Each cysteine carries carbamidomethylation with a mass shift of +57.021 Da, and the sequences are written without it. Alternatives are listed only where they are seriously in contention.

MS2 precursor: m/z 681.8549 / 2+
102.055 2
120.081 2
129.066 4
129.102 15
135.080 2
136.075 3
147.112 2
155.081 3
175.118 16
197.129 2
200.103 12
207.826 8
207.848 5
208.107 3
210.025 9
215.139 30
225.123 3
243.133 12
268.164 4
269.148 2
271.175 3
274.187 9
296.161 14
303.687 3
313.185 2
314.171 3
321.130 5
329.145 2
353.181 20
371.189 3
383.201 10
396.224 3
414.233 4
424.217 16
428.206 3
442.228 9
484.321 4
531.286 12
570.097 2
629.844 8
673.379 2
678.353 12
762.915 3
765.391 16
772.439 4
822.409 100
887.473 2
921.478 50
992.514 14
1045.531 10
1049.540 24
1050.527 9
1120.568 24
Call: ELAGAVGSFGAEVR
Confidence: 0.99
Competing matches: none in contention
Modified residues: none
Calculated mass: 1361.6939 Da
Precursor mass error: +1.0 ppm
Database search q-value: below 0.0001
Source protein: Secreted protein (RAM_13790, A0A9R0U830)
Organism: Amycolatopsis mediterranei
Stretches of unproven order: E1-L2, G10-E12
Assignments:
102.055 2 a1+
120.081 2 imm(F)
129.066 4 internal-AG
129.102 15 n/a
135.080 2 n/a
136.075 3 n/a
147.112 2 n/a
155.081 3 n/a
175.118 16 y1+
197.129 2 n/a
200.103 12 internal-AGA
207.826 8 n/a
207.848 5 n/a
208.107 3 n/a
210.025 9 n/a
215.139 30 a2+
225.123 3 b2-H2O+
243.133 12 b2+
268.164 4 n/a
269.148 2 n/a
271.175 3 n/a
274.187 9 y2+
296.161 14 b3-H2O+
303.687 3 n/a
313.185 2 internal-LAGA
314.171 3 b3+
321.130 5 n/a
329.145 2 n/a
353.181 20 b4-H2O+
371.189 3 b4+
383.201 10 y7++
396.224 3 n/a
414.233 4 a5+
424.217 16 b5-H2O+
428.206 3 n/a
442.228 9 b5+
484.321 4 n/a
531.286 12 y5+
570.097 2 n/a
629.844 8 n/a
673.379 2 n/a
678.353 12 y6+
762.915 3 n/a
765.391 16 y7+
772.439 4 n/a
822.409 100 y8+
887.473 2 n/a
921.478 50 y9+
992.514 14 y10+
1045.531 10 n/a
1049.540 24 y11+
1050.527 9 n/a
1120.568 24 y12+

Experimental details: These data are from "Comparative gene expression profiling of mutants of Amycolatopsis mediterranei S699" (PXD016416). Organism: Amycolatopsis mediterranei S699. Sample conditions: material: cells. The sample was digested using trypsin. For these measurements the instrument was Q Exactive.